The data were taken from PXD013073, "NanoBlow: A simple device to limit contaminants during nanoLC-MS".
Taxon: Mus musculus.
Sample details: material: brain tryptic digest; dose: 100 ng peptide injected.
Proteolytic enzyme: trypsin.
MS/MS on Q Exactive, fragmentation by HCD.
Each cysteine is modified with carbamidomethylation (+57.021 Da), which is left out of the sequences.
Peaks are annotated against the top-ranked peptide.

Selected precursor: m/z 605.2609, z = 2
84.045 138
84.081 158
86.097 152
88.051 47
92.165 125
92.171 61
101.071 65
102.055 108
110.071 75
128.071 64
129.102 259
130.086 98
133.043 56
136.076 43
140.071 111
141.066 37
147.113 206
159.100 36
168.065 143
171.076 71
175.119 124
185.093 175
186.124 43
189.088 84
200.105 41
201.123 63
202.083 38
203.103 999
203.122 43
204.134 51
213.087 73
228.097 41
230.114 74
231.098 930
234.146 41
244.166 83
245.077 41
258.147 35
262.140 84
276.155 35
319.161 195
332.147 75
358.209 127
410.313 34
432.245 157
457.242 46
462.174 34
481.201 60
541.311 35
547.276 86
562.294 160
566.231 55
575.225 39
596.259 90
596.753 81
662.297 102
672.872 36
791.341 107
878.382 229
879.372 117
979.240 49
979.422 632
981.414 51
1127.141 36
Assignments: y1 +K = 147.113; y2 +D = 262.140; y3 +G = 319.161; y4 +L = 432.245; y5 +D = 547.276; y6 +D = 662.297; y7 +E = 791.341; y8 +S = 878.382; y9 +T = 979.422; b2 +TE = 231.098; b3 +T = 332.147; y1-H2O = 129.102; y1-NH3 = 130.086; b2-H2O = 213.087; a2 = 203.103; precursor-H2O++ = 596.259; precursor-NH3++ = 596.753; int(TS-H2O) = 171.076; int(TS) = 189.088; int(ED) = 245.077; immonium E-H2O = 84.045; immonium K-NH3 = 84.081; immonium L/I = 86.097; immonium E = 102.055
Hits:
* TETSEDDLGDK	very strong
PTMs: none; Elemental formula: C47H76N12O25; Calculated monoisotopic mass: 1208.5045 Da; Mass error: +2.3 ppm; Explained intensity: 66%; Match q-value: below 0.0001; Protein's organism: Mus musculus